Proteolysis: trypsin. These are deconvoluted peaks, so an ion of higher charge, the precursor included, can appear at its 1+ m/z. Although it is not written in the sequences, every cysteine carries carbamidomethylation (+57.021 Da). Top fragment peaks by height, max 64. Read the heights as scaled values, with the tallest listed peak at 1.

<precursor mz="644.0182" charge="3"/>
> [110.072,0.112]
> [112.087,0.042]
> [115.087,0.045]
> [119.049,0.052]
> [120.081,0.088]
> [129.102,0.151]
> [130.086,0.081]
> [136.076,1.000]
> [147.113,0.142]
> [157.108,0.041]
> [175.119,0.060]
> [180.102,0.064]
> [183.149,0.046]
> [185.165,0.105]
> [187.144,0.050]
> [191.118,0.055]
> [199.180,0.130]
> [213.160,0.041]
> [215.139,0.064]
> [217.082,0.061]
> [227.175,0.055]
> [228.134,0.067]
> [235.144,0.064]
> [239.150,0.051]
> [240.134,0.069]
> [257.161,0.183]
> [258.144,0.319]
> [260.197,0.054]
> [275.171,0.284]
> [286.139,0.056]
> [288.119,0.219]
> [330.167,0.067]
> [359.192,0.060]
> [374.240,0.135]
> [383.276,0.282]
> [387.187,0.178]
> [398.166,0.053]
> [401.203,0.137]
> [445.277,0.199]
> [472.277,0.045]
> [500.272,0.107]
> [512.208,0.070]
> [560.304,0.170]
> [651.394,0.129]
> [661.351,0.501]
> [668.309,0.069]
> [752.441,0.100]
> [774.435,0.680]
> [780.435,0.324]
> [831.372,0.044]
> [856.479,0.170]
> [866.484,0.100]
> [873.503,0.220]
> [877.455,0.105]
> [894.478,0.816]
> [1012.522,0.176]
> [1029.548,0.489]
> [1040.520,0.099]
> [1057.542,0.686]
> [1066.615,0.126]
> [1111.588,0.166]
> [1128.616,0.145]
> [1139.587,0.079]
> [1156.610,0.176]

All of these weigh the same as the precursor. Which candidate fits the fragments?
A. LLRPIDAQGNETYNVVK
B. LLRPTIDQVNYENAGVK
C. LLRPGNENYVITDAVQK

The peptide is LLRPGNENYVITDAVQK (C). In terms of matched b and y ions, the counts are 3 for A, 4 for B and 15 for C.

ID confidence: almost certain, 99%
Identified fragments: 112.087 (Imm-R-NH3); 129.102 (y1-H2O); 130.086 (y1-NH3); 136.076 (Imm-Y); 147.113 (y1); 185.165 (internal VI-CO); 187.144 (internal IT-CO); 199.180 (a2); 213.160 (internal VI); 215.139 (internal IT); 217.082 (internal TD); 227.175 (b2); 228.134 (internal VQ); 257.161 (y2-H2O); 258.144 (y2-NH3); 275.171 (y2); 286.139 (internal DAV); 288.119 (internal TDA); 330.167 (internal ITD); 374.240 (y3); 383.276 (b3); 387.187 (internal TDAV); 398.166 (internal PGNE); 401.203 (internal ITDA); 445.277 (y4); 512.208 (internal PGNEN); 560.304 (y5); 651.394 (b6); 661.351 (y6); 752.441 (a7); 774.435 (y7); 780.435 (b7); 856.479 (y8-NH3); 866.484 (a8); 873.503 (y8); 877.455 (b8-NH3); 894.478 (b8); 1029.548 (a9); 1040.520 (b9-NH3); 1057.542 (b9); 1128.616 (a10); 1139.587 (b10-NH3); 1156.610 (b10)